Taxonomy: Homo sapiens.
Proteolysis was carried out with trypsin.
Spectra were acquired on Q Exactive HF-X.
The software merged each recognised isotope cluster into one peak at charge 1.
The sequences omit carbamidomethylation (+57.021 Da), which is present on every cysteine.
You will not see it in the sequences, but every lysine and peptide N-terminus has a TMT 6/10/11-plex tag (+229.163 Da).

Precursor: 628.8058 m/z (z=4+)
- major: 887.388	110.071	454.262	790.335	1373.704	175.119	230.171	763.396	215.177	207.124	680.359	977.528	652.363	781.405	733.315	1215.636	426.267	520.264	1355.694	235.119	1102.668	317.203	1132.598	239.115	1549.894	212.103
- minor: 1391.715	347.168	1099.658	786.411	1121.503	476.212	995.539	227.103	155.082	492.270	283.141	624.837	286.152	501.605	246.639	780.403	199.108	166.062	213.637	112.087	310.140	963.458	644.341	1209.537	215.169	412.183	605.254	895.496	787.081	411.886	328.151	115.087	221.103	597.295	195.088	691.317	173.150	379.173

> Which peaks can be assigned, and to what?
110.071 Imm-H; 112.087 Imm-R-NH3; 155.082 internal-PG; 175.119 y1+; 199.108 internal-PE-CO; 207.124 internal-HP-CO; 212.103 internal-PGG; 221.103 internal-TH-H2O; 227.103 internal-PE; 230.171 tag ion; 235.119 internal-HP; 239.115 internal-TH; 283.141 internal-PGGA; 310.140 internal-PET-H2O; 317.203 b1+; 328.151 internal-PET; 347.168 y3+; 411.886 b9+++; 412.183 internal-PGGAE; 426.267 a2+; 454.262 b2+; 476.212 y4+; 605.254 y5+; 652.363 a4+; 680.359 b4+; 733.315 y7+; 763.396 b5-H2O+; 781.405 b5+; 790.335 y8+; 887.388 y9+; 977.528 b7-H2O+; 995.539 b7+; 1121.503 y11+; 1132.598 b8+; 1215.636 b9-H2O+; 1373.704 b11-H2O+; 1391.715 b11+

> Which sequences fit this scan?
SHPETLTHTASPHPGGAEEGDR
P(correct): 0.99

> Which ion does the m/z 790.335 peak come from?
The peak at m/z 790.335 is y8+: the last 8 residues (GGAEEGDR), charge 1+.

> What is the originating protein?
Ankyrin repeat and SAM domain-containing protein 1A (ANKS1A, Q92625), residues 579 to 600.

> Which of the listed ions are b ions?
b1, b2, b4, b5, b7, b8, b9 and b11.

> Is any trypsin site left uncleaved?
Zero missed sites.